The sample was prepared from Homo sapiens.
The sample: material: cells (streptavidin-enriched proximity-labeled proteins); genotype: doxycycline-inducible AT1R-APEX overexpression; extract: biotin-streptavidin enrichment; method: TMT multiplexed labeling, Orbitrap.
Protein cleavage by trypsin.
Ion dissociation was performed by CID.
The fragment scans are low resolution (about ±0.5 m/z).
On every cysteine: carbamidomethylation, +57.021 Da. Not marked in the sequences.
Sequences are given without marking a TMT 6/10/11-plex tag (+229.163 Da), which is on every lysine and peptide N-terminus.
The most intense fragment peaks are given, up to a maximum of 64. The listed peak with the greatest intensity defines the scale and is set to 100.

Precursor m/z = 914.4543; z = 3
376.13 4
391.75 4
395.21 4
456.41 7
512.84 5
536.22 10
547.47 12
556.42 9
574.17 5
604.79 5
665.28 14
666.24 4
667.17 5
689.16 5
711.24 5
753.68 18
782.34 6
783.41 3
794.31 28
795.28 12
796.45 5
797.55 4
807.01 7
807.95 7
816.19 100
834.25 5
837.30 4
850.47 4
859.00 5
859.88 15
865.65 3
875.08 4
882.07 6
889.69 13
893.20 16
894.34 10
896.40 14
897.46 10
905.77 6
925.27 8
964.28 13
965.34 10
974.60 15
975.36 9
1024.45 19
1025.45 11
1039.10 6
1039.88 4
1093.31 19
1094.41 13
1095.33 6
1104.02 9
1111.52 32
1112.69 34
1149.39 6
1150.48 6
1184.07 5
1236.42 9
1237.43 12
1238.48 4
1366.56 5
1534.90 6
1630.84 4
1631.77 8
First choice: EQSHAEISPPAESGQAVEECK [confident]
PTMs: only the fixed ones | Mass error: +1.1 ppm | Share of listed intensity explained: 61% | Bonds covered: 13 of 20 | From protein: A-kinase anchor protein 12 (AKAP12, Q02952) | Location: 246-266 | Measured neutral mass: 2740.341 Da
Fragment annotation: 376.13 (y1) | 536.22 (y2) | 665.28 (y3) | 794.31 (y4) | 964.28 (y6) | 1149.39 (y8) | 1236.42 (y9) | 1630.84 (y13) | 816.19 (y13 2+) | 859.88 (y14 2+) | 574.17 (b3) | 711.24 (b4) | 782.34 (b5) | 391.75 (b5 2+) | 1024.45 (b7) | 512.84 (b7 2+) | 1111.52 (b8) | 556.42 (b8 2+) | 604.79 (b9 2+) | 753.68 (b12 2+) | 889.69 (b15 2+) | 974.60 (b17 2+) | 1039.10 (b18 2+) | 1104.02 (b19 2+) | 807.01 (y13-H2O 2+) | 850.47 (y14-H2O 2+) | 1631.77 (b14-H2O) | 666.24 (y3 M+1) | 783.41 (b5 M+1) | 795.28 (y4 M+1) | 965.34 (y6 M+1) | 1025.45 (b7 M+1)